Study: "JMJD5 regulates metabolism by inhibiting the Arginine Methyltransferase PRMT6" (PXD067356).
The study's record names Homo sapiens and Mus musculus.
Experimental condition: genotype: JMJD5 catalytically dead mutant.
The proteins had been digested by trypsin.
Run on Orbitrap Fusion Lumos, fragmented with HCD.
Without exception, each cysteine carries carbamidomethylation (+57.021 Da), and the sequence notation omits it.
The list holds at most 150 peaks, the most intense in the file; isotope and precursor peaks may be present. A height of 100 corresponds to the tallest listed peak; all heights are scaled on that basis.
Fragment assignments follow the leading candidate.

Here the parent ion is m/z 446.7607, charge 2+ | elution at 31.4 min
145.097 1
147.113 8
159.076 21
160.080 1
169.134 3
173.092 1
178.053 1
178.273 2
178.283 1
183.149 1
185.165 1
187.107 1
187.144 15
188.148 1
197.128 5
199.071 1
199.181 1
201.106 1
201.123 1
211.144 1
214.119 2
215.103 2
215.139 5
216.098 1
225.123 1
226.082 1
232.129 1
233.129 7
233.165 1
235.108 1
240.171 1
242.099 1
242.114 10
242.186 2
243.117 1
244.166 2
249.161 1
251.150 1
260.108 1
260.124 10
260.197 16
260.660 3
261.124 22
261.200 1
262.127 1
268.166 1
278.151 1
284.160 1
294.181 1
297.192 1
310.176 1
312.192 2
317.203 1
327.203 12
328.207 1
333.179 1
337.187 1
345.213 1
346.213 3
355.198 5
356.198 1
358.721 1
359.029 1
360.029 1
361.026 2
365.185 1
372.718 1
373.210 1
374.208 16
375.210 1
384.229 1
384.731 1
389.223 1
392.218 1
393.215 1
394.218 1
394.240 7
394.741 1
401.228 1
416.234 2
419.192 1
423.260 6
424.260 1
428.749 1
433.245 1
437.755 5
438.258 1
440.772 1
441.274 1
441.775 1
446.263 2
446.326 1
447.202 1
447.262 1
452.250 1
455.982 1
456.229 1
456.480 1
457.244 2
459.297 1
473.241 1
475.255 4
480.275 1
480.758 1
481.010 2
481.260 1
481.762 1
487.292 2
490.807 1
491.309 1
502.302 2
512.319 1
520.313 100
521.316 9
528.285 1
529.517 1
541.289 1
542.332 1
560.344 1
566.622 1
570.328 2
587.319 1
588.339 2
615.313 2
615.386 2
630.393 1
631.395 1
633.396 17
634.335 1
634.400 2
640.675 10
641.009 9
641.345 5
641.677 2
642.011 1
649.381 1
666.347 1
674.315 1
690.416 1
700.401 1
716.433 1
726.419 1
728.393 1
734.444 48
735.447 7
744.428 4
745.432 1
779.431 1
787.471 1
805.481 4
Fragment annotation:
- internal AT-CO, 145.097
- y1, 147.113
- b2, 159.076
- b2+i, 160.080
- internal AT, 173.092
- internal LP-CO, 183.149
- internal TL-CO, 187.144
- internal TL-CO+i, 188.148
- internal TL-H2O, 197.128
- internal LP, 211.144
- internal TL, 215.139
- a3, 232.129
- internal PY-CO, 233.129
- b3-H2O, 242.114
- y2-H2O, 242.186
- b3-H2O+i, 243.117
- b3, 260.124
- y2, 260.197
- y4²⁺, 260.660
- internal PY, 261.124
- y2+i, 261.200
- internal PY+i, 262.127
- internal TLP-H2O, 294.181
- internal TLP, 312.192
- y5²⁺, 317.203
- a4, 345.213
- b4-H2O, 355.198
- b4-H2O+i, 356.198
- y6-H2O²⁺, 358.721
- b4, 373.210
- internal LPY, 374.208
- internal LPY+i, 375.210
- y7-H2O²⁺, 394.240
- y7-H2O²⁺+i, 394.741
- y3, 423.260
- y3+i, 424.260
- precursor-H2O²⁺, 437.755
- precursor-H2O²⁺+i, 438.258
- b5-H2O, 452.250
- internal TLPY, 475.255
- internal LPYI, 487.292
- y4-H2O, 502.302
- y4, 520.313
- y4+i, 521.316
- b6-H2O, 615.313
- y5, 633.396
- y5+i, 634.400
- y6-H2O, 716.433
- b7-H2O, 728.393
- y6, 734.444
- y6+i, 735.447
- y7-H2O, 787.471
- y7, 805.481
Sequences that fit:
* SATLPYIK: 99%
Mods: none; Chemical formula: C42H69N9O12; Calculated monoisotopic mass: 891.5066 Da; Mass error: +0.3 ppm; Bond coverage: 7 of 7; Source protein: Nuclear receptor corepressor 1 (NCOR1, O75376); Protein positions: 1099-1106; Protein's organism: Homo sapiens